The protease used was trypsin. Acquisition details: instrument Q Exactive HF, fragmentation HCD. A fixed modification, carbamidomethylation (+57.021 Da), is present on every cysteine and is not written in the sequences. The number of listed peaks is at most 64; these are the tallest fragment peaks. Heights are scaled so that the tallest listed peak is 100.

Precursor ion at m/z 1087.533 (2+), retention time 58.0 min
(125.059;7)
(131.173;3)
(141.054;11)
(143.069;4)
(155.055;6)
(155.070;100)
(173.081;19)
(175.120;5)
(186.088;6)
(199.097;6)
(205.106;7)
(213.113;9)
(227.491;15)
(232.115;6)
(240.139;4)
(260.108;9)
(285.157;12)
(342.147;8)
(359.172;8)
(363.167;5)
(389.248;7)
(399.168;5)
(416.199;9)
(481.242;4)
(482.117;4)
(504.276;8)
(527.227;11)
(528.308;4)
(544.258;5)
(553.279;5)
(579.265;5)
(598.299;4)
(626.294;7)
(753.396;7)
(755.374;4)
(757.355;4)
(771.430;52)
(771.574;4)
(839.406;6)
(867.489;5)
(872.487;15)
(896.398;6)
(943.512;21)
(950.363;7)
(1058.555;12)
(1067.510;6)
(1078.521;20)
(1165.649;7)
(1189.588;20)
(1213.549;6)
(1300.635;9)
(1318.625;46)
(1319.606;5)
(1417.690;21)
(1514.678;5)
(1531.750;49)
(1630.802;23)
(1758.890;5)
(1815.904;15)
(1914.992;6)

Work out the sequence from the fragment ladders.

For precursor m/z 1087.533 and charge 2+: neutral mass 2173.051 Da.

y-ion ladder, read starting at the C-terminus, from H2O plus a proton (19.018):
y1 175.120: +156.102 = R
y3 389.248: +214.128 = a mass that would fit L/I + T
y4 504.276: +115.028 = D
y 771.430: +267.154 = a stretch of undetermined residues
y 872.487: +101.057 = T
y 943.512: +71.025 = A
y 1058.555: +115.043 = D
y 1189.588: +131.033 = M
y 1318.625: +129.037 = E
y 1417.690: +99.065 = V
y 1531.750: +114.060 = N
y 1630.802: +99.052 = V
Between the last y ion and the whole peptide (MH+): 543.26 = a stretch of undetermined residues

b-ion ladder, read starting at the N-terminus, from a single proton (1.007):
b2 260.108: +259.101 = a mass that would fit C(+57.02) + V, or M + Q
b3 359.172: +99.064 = V
b4 416.199: +57.027 = G
b5 544.258: +128.059 = Q
b7 757.355: +213.097 = a mass that would fit N + V

Sequence with mass gaps: {259.101}VGQVNVEMDAT{267.154}D{214.128}R.

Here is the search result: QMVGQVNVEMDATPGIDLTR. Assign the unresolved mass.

QM weighs 259.099, for the gap of 259.101.
PGI weighs 267.158, for the gap of 267.154.
LT weighs 214.132, for the gap of 214.128.
The peptide's calculated mass is 2173.051 Da.

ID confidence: 0.99
Identified fragments: 771.430 is y7, 1531.750 is y14, 1318.625 is y12, 1630.802 is y15, 1417.690 is y13, 943.512 is y9, 1189.588 is y11, 1078.521 is parent-18^2, 1815.904 is y17, 872.487 is y8, 285.157 is VGQ internal, 1058.555 is y10, 527.227 is b5-17, 260.108 is b2, 416.199 is b4, 1300.635 is y12-18, 359.172 is b3, 504.276 is y4, 342.147 is b3-17, 389.248 is y3, 626.294 is b6-17, 839.406 is b8-17, 1213.549 is b11-18, 232.115 is a2, 1914.992 is y18, 186.088 is GQ internal, 544.258 is b5, 1758.890 is y16, 399.168 is b4-17, 175.120 is y1, 757.355 is b7